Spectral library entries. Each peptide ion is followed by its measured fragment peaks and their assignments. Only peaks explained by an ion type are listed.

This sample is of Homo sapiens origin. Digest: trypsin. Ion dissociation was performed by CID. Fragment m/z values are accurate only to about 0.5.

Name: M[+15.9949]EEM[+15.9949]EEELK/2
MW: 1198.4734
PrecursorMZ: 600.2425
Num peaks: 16
260.20 104 y2+
389.35 132 y3+
518.32 648 y4+
519.43 164 y4+ 13C
553.19 971 b4+
554.28 233 b4+ 13C
629.38 103 y5-H2O+
647.36 999 y5+
648.37 357 y5+ 13C
682.24 474 b5+
683.26 140 b5+ 13C
811.35 171 b6+
940.28 226 b7+
941.33 76 b7+ 13C
1053.47 481 b8+
1054.46 240 b8+ 13C
ID confidence: 0.99